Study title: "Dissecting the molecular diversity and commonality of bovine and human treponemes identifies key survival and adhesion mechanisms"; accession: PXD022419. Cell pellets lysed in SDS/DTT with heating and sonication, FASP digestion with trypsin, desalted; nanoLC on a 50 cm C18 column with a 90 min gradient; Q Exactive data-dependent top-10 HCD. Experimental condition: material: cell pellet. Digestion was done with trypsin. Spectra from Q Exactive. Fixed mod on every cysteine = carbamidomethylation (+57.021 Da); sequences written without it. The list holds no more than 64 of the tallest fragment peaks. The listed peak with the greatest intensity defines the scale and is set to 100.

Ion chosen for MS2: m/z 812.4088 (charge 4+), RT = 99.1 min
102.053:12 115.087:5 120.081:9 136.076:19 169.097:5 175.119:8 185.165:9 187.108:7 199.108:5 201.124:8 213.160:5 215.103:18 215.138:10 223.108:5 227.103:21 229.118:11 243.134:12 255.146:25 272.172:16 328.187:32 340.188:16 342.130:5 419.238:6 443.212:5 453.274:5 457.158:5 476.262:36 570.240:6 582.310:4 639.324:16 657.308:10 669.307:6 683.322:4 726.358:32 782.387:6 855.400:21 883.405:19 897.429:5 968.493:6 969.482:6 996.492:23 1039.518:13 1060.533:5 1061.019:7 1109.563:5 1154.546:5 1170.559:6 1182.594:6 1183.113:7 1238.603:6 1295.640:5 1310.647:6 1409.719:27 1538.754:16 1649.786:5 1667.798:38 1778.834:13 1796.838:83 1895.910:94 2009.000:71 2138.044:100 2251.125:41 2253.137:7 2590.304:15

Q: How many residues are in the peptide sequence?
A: It has 28 residues.

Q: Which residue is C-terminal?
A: The residue is arginine (R).

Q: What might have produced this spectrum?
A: VDLVDDPELIELVEEEVRDALESYGFPR
Match probability: 99%

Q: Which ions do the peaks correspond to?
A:
120.081 immonium F
136.076 immonium Y
175.119 y1
185.165 internal LV-28
187.108 a2
199.108 internal PE-28
201.124 internal DL-28
213.160 internal LV
215.103 b2
215.138 internal EL-28
227.103 internal PE
229.118 internal DL
243.134 internal EL
255.146 y2-17
272.172 y2
328.187 b3
340.188 internal PEL
342.130 internal DPE
419.238 y3
443.212 internal DLVD
457.158 internal DDPE
476.262 y4
582.310 internal PELIE
639.324 y5
657.308 b6
726.358 y6
855.400 y7
883.405 b8
968.493 y8
996.492 b9
1039.518 y9
1061.019 y18-17(2+)
1109.563 b10
1154.546 y10
1182.594 y20(2+)
1238.603 b11
1295.640 y22(2+)
1310.647 y11
1409.719 y12
1538.754 y13
1649.786 y14-18
1667.798 y14
1778.834 y15-18
1796.838 y15
1895.910 y16
2009.000 y17
2138.044 y18
2251.125 y19
2590.304 y22

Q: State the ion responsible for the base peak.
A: The peak at m/z 2138.044 comes from y18, that is, the last 18 residues (ELVEEEVRDALESYGFPR), charge 1+.

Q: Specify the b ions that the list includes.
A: b2, b3, b6, b8, b9, b10 and b11.

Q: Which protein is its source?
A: Elongation factor Tu (tufA, A0A0B7GXP9, Treponema phagedenis), residues 138 to 165.